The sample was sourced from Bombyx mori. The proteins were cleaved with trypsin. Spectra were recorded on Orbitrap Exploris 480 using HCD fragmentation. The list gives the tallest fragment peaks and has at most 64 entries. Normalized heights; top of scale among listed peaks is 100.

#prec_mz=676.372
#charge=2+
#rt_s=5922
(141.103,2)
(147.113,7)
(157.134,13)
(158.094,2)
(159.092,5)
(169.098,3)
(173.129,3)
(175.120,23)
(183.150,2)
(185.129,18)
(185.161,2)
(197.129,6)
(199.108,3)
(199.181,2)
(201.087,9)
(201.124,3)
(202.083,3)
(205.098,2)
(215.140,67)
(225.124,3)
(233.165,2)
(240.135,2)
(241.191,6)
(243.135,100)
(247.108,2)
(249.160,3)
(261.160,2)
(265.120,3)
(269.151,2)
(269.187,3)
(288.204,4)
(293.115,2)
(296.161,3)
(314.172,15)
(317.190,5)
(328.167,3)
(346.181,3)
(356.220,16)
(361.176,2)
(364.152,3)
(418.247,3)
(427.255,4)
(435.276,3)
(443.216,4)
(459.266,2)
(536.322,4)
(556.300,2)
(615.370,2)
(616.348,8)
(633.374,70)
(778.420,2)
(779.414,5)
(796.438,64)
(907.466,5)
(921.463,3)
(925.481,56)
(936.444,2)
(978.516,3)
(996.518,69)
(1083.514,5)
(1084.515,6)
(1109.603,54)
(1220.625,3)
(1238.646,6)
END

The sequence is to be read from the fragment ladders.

The neutral mass calculated from the precursor m/z 676.372 and charge 2+ is 1350.729 Da.

y series, read from the C-terminus, starting from water plus a proton (19.018):
y1 175.120: +156.102 = R
y2 288.204: +113.084 = L/I
y3 435.276: +147.072 = F
y4 536.322: +101.046 = T
y5 633.374: +97.052 = P
y6 796.438: +163.064 = Y
y7 925.481: +129.043 = E
y8 996.518: +71.037 = A
y9 1109.603: +113.085 = L/I
y10 1238.646: +129.043 = E
Delta (MH+ - last y): 113.09 = L/I

In the b series, reading runs from the N-terminus and begins at a proton (1.007):
b2 243.135: +242.128 = possibly E + L/I, or K + N
b3 356.220: +113.085 = L/I
b4 427.255: +71.035 = A
b5 556.300: +129.045 = E

The matching sequence is LELAEYPTFIR, which has a calculated mass of 1350.718 Da. The masses do not tell L from I, so that choice is not read from the ladders.

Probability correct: 0.90
Assigned peaks: 157.134 [int(LA-28)] | 158.094 [y1-17] | 175.120 [y1] | 185.129 [int(LA)] | 199.108 [int(PT)] | 201.087 [int(AE)] | 215.140 [a2] | 225.124 [b2-18] | 233.165 [int(FI-28)] | 243.135 [b2] | 261.160 [int(FI)] | 265.120 [int(EY-28)] | 288.204 [y2] | 293.115 [int(EY)] | 296.161 [int(ELA-18)] | 314.172 [int(ELA)] | 317.190 [y5^2+] | 356.220 [b3] | 364.152 [int(AEY)] | 418.247 [y3-17] | 427.255 [b4] | 435.276 [y3] | 443.216 [int(ELAE)] | 536.322 [y4] | 556.300 [b5] | 616.348 [y5-17] | 633.374 [y5] | 778.420 [y6-18] | 779.414 [y6-17] | 796.438 [y6] | 907.466 [y7-18] | 925.481 [y7] | 978.516 [y8-18] | 996.518 [y8] | 1109.603 [y9] | 1220.625 [y10-18] | 1238.646 [y10]